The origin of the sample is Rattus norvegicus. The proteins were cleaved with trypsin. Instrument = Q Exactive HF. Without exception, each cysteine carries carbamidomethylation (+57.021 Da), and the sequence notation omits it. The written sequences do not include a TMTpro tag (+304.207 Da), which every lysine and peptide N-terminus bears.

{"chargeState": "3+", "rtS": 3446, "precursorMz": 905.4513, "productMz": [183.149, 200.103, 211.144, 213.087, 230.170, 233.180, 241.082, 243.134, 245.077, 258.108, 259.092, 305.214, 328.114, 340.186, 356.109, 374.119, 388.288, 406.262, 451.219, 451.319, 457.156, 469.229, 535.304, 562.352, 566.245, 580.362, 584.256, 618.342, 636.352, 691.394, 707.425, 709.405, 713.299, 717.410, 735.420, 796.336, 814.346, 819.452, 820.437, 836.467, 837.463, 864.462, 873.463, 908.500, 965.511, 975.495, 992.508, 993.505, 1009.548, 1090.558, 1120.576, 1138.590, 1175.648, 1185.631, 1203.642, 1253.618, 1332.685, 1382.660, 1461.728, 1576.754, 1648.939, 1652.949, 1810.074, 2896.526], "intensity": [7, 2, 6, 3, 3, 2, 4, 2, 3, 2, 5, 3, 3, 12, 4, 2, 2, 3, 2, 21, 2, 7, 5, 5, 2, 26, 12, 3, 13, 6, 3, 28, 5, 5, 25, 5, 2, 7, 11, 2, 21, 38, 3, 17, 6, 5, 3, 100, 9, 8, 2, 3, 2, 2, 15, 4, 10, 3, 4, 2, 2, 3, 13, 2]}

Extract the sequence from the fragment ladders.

Given a precursor m/z of 905.4513 and a charge of 3+, the neutral mass equals 2713.332 Da.

y series, C-terminal end first, starting from the mass of water plus a proton (19.018):
y1 451.319: +432.301 = K(+304.21)
y2 580.362: +129.043 = E
y3 709.405: +129.043 = E
y4 837.463: +128.058 = Q
y5 908.500: +71.037 = A
y6 1009.548: +101.048 = T
y7 1138.590: +129.042 = E
y8 1253.618: +115.028 = D
y9 1382.660: +129.042 = E
The whole peptide (MH+) lies 1331.68 above the last y ion, matching a gap (residues unknown)

b series, read from the N-terminus, starting from a proton (1.007):
b1 406.262: +405.255 = T with the terminal +304.21
b2 535.304: +129.042 = E
b3 636.352: +101.048 = T
b4 735.420: +99.068 = V
b5 864.462: +129.042 = E
b6 993.505: +129.043 = E
b7 1090.558: +97.053 = P
b8 1203.642: +113.084 = L/I
b9 1332.685: +129.043 = E
b10 1461.728: +129.043 = E
b11 1576.754: +115.026 = D

The matching sequence is TETVEEPLEEDETAQEEK, which has a calculated mass of 2713.331 Da. These steps cannot tell L from I.

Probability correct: 99%
Peak identities: internal PL-CO at 183.149 | internal AQ at 200.103 | internal PL at 211.144 | internal EE-H2O at 241.082 | internal LE at 243.134 | internal ED at 245.077 | internal QE at 258.108 | internal EE at 259.092 | whole tag at 305.214 | internal EPL at 340.186 | internal EED-H2O at 356.109 | internal EED at 374.119 | b1+ at 406.262 | y1+ at 451.319 | internal EEPL at 469.229 | b2+ at 535.304 | y2-H2O+ at 562.352 | y2+ at 580.362 | internal PLEED at 584.256 | b3-H2O+ at 618.342 | b3+ at 636.352 | y3-H2O+ at 691.394 | a4+ at 707.425 | y3+ at 709.405 | internal PLEEDE at 713.299 | b4-H2O+ at 717.410 | b4+ at 735.420 | y4-H2O+ at 819.452 | y4-NH3+ at 820.437 | a5+ at 836.467 | y4+ at 837.463 | b5+ at 864.462 | y5+ at 908.500 | a6+ at 965.511 | b6-H2O+ at 975.495 | b6+ at 993.505 | y6+ at 1009.548 | b7+ at 1090.558 | y7-H2O+ at 1120.576 | y7+ at 1138.590 | a8+ at 1175.648 | b8-H2O+ at 1185.631 | b8+ at 1203.642 | y8+ at 1253.618 | b9+ at 1332.685 | y9+ at 1382.660 | b10+ at 1461.728 | b11+ at 1576.754